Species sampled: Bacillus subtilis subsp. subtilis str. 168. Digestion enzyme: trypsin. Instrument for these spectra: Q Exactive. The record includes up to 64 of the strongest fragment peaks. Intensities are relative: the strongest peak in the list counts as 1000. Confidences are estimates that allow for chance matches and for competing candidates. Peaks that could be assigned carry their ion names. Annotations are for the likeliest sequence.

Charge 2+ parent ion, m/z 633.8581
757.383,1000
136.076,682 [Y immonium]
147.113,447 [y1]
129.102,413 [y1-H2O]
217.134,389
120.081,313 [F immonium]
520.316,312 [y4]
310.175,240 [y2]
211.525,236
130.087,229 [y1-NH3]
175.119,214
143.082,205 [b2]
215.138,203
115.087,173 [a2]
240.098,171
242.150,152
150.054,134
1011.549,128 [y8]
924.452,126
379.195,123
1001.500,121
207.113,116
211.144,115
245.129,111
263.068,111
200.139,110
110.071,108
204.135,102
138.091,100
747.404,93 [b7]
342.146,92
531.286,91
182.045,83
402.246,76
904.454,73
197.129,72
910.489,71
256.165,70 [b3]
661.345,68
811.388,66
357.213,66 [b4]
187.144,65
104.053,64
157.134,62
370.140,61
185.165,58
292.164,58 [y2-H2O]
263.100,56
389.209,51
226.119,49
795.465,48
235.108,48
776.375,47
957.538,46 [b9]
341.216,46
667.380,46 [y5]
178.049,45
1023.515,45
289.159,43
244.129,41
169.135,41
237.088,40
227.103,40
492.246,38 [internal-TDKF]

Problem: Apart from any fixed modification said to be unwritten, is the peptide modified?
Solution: None to report.

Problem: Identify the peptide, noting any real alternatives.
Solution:
#1 AALTDKFPLYK: almost certain